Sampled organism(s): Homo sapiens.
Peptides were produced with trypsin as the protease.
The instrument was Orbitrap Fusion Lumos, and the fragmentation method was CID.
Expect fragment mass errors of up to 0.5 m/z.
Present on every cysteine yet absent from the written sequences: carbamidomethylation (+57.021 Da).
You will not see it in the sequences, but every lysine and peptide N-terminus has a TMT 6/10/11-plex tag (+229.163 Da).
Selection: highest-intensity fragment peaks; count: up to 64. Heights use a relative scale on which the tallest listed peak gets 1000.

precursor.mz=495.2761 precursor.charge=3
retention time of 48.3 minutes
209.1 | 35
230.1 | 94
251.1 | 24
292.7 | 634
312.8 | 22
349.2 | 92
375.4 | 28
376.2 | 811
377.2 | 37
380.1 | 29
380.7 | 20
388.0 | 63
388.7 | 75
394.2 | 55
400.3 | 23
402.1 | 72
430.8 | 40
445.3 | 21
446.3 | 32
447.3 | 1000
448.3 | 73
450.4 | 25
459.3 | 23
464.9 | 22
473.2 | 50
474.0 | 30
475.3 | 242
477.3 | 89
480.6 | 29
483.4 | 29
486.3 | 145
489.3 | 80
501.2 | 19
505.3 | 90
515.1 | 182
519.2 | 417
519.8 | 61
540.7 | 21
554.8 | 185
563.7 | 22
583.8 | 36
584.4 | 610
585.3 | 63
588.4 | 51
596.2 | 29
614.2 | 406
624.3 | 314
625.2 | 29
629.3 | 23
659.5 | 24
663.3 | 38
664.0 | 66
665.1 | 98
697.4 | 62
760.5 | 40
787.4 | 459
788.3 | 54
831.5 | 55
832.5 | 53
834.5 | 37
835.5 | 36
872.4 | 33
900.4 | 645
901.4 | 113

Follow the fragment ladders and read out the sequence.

Taking the precursor at m/z 495.2761 with its charge of 3+, we get a neutral mass of 1482.806 Da.

In the y series, reading runs from the C-terminus and begins at water plus a proton (19.018):
y1 376.2: +357.2 = K(+229.16)
y2 447.3: +71.1 = A
y3 584.4: +137.1 = H
y4 697.4: +113.0 = L/I
Intact peptide (MH+) less the final y ion: 786.4 = a gap that this step does not resolve

Here is the b series, read from the N-terminus and starting from a proton (1.007):
b2 477.3: +476.3 = maybe C(+57.02) + S, after taking off the terminal +229.16; order not shown
b3 624.3: +147.0 = F
b4 787.4: +163.1 = Y
b5 900.4: +113.0 = L/I
What is left from the last b ion to MH+ less water: 565.4 = a gap that this step does not resolve

So far the sequence reads [476.3 Da]FYLHAK, with masses in place of the unread parts. Leu and Ile weigh the same, so both are written L.

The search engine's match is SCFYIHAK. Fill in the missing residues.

[+229.1629]-SC[+57.0215] weighs 476.226, for the gap of 476.3.
Whole peptide: calculated 1482.806 Da, measured 1482.806.

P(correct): 99%
Explained peaks: y3++ at 292.7 | y4++ at 349.2 | y1+ at 376.2 | y1+ iso1 at 377.2 | b4++ at 394.2 | y5++ at 430.8 | y2+ at 447.3 | y2+ iso1 at 448.3 | b2+ at 477.3 | b6++ at 519.2 | b7++ at 554.8 | y3+ at 584.4 | y3+ iso1 at 585.3 | b3+ at 624.3 | b3+ iso1 at 625.2 | y4+ at 697.4 | b4+ at 787.4 | b4+ iso1 at 788.3 | b5+ at 900.4 | b5+ iso1 at 901.4